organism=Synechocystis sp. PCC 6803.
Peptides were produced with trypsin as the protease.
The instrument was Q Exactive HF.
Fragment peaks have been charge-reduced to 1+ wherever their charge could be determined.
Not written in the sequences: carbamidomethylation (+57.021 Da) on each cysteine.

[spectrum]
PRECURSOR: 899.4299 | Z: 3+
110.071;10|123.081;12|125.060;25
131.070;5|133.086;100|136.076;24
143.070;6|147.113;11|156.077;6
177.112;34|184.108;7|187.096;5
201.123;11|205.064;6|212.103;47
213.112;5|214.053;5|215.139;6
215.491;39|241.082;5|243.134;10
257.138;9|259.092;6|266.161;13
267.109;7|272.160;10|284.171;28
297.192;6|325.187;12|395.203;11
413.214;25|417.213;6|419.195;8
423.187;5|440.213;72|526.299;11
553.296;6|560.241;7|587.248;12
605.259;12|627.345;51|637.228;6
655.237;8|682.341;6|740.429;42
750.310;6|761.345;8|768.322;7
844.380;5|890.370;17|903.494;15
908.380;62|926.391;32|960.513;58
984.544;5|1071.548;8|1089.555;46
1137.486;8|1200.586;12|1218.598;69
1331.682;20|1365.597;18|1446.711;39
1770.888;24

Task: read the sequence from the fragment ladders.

At charge 3+, a precursor m/z of 899.4299 gives a neutral mass of 2695.268 Da.

The y ladder begins at 19.018 (water plus a proton) and is read from the C-terminus:
y1 147.113: +128.095 = K
y2 284.171: +137.058 = H
y3 413.214: +129.043 = E
y4 526.299: +113.085 = L/I
y5 627.345: +101.046 = T
y6 740.429: +113.084 = L/I
y7 903.494: +163.065 = Y
y8 960.513: +57.019 = G
y9 1089.555: +129.042 = E
y10 1218.598: +129.043 = E
y11 1331.682: +113.084 = L/I
y12 1446.711: +115.029 = D
y 1770.888: +324.177 = residues left unassigned
The gap from the last y ion to the whole peptide (MH+) is 925.39, which corresponds to residues left unassigned

b series | from N-terminus | start H+ (1.007):
b 272.160: +271.153 = residues left unassigned
b 419.195: +147.035 = M(+15.99)
b 605.259: +186.064 = a gap, perhaps W, or A + D, or E + G
b 768.322: +163.063 = Y
b 926.391: +158.069 = a gap, perhaps A + S, or G + T
b 1137.486: +211.095 = a gap, perhaps N + P
b 1365.597: +228.111 = a gap, perhaps D + L/I, or E + V, or M + P

Across the two ladders, b 1137.486 to the complement of y 1446.711: 113.09 = L/I

These singly charged ions give only part of the sequence: <271.153>M(ox)<186.064>Y<158.069><211.095>LDLEEGYLTLEHK. Read L as L or I.

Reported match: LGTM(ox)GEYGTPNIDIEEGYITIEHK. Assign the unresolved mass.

271.153 Da is LGT, whose residues add up to 271.153.
186.064 Da is GE, whose residues add up to 186.064.
158.069 Da is GT, whose residues add up to 158.069.
211.095 Da is PN, whose residues add up to 211.096.
Whole peptide: calculated 2695.269 Da, measured 2695.268.

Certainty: almost certain, 99%
Fragment assignments: 440.213 internal PNID, 1218.598 y10, 908.380 b9-H2O, 960.513 y8, 627.345 y5, 212.103 internal PN, 1089.555 y9, 740.429 y6, 1446.711 y12, 926.391 b9, 284.171 y2, 413.214 y3, 136.076 immonium Y, 1770.888 y15, 1331.682 y11, 1365.597 b13, 903.494 y7, 266.161 y2-H2O, 1200.586 y10-H2O, 587.248 b6-H2O, 325.187 internal PNI, 605.259 b6, 395.203 y3-H2O, 526.299 y4, 147.113 y1, 272.160 b3, 110.071 immonium H, 243.134 internal IE, 1137.486 b11, 1071.548 y9-H2O, 419.195 b4, 761.345 b8-CH4SO, 768.322 b7, 184.108 internal PN-CO, 267.109 internal EH, 259.092 internal EE, 682.341 internal PNIDIE, 215.139 internal IT, 553.296 internal PNIDI, 205.064 internal M(ox)G, 750.310 b7-H2O, 241.082 internal EE-H2O